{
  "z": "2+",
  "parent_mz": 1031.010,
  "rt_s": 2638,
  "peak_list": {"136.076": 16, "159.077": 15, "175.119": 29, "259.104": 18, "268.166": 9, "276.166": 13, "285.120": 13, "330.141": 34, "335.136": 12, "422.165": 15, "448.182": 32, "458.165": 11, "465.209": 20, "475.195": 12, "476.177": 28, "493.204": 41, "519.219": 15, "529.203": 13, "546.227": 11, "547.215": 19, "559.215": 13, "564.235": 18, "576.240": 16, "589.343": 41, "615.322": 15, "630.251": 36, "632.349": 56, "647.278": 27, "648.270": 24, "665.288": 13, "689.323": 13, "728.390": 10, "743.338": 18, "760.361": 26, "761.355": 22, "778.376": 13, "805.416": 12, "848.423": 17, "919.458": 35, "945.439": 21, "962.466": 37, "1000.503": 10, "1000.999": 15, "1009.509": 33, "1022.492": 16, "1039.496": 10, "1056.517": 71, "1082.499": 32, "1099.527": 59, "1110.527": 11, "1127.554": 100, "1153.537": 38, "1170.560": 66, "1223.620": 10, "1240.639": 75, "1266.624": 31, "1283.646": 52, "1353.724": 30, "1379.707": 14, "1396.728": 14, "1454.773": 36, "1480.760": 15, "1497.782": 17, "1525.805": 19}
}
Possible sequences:
1) ASGNYATIIAHNTDANK[+43.0058]TR (probable)
Elemental formula: C85H137N29O31
Monoisotopic mass: 2060.0035 Da
Explained intensity: 54%
Backbone bonds with an ion: 13 of 18
Protein: Ribosomal protein L8 (PTSG_08018, F2UHR9)
Precursor neutral mass: 2060.005 Da
Order taken from the database: A1-S2, G3-N4, T13-D14, A15-K17
Identified fragments: 175.119 is y1; 276.166 is y2; 632.349 is y5; 848.423 is y7; 962.466 is y8; 1099.527 is y9; 1170.560 is y10; 1283.646 is y11; 1396.728 is y12; 1497.782 is y13; 159.077 is b2; 330.141 is b4; 493.204 is b5; 564.235 is b6; 665.288 is b7; 778.376 is b8; 615.322 is y5-NH3; 945.439 is y8-NH3; 1082.499 is y9-NH3; 1153.537 is y10-NH3; 1266.624 is y11-NH3; 1379.707 is y12-NH3; 1480.760 is y13-NH3; 475.195 is b5-H2O; 476.177 is b5-NH3; 546.227 is b6-H2O; 547.215 is b6-NH3; 647.278 is b7-H2O; 760.361 is b8-H2O; 465.209 is a5; 1022.492 is precursor-NH3++; 259.104 is int. SGN; 335.136 is int. GNY; 422.165 is int. SGNY; 136.076 is imm(Y)

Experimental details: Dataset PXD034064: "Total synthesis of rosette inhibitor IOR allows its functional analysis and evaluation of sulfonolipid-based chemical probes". The peptides result from digestion with trypsin.